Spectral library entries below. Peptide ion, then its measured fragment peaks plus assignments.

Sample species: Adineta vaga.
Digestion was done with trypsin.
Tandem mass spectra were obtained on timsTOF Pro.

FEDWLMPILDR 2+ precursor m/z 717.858
233.166 2
249.123 5 a2
274.119 5 internal DW-CO
277.119 7 b2
290.148 3 y2
302.114 8 internal DW
386.203 2 y3-NH3
392.147 30 b3
403.230 5 y3
413.147 2 internal EDW-H2O
415.200 5 internal DWL
431.159 6 internal EDW
516.314 6 y4
526.233 2
544.242 7 internal EDWL
550.227 15 a4
578.223 18 b4
596.339 7 y5-NH3
613.367 100 y5
613.388 3
636.270 2
645.301 5
646.285 4
663.298 3
663.319 18
665.317 2
673.289 2
676.286 2
691.310 19 b5
709.350 2 prec-NH3^2
727.388 4 y6-NH3
744.409 66 y6
794.359 7 a6
822.348 5 b6
857.489 59 y7
969.583 2
1043.569 14 y8
1044.573 15 y8 M+1
1075.516 2
1158.598 25 y9
Probability correct: 99%

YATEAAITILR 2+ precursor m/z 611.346
207.114 10 a2
235.110 13 b2
288.206 5 y2
302.135 6 internal ATE
318.147 9 b3-H2O
336.158 4 b3
345.226 4
373.171 9 internal ATEA
401.289 5 y3
419.195 3
425.697 5
447.190 7 b4-H2O
465.198 5 b4
485.794 3
494.301 8 y9^2
502.336 39 y4
518.225 8 b5-H2O
520.808 8 y10-H2O^2
536.238 4 b5
548.747 3
579.325 9
584.353 4
589.264 5 b6-H2O
593.337 3
595.317 3
602.341 14 prec-H2O^2
607.272 5 b6
615.420 43 y5
674.389 3
686.457 90 y6
707.383 6
757.493 100 y7
770.934 3
867.412 15
869.529 8
886.536 47 y8
969.564 4 y9-H2O
980.497 4
987.582 51 y9
1058.622 22 y10
Probability correct: 99%

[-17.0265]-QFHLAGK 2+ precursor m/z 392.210
204.130 4
223.157 7
251.140 6
259.109 3 b2
275.173 10 y3
279.139 4
310.164 3
321.185 5
329.688 3
353.223 5
358.186 4
358.210 4
362.207 4
368.173 29 a3
374.167 4
378.227 3
382.148 4
385.263 3
388.254 10 y4
395.185 4
396.169 100 b3
397.222 6
398.177 7
423.160 3
435.202 4
449.144 3
457.222 3
480.247 3
481.263 24
483.256 3
499.193 4
507.299 5
509.253 26 b4
514.232 3
525.316 5 y5
526.323 5
535.305 3
554.269 4
580.281 20
655.309 4
Probability correct: 90%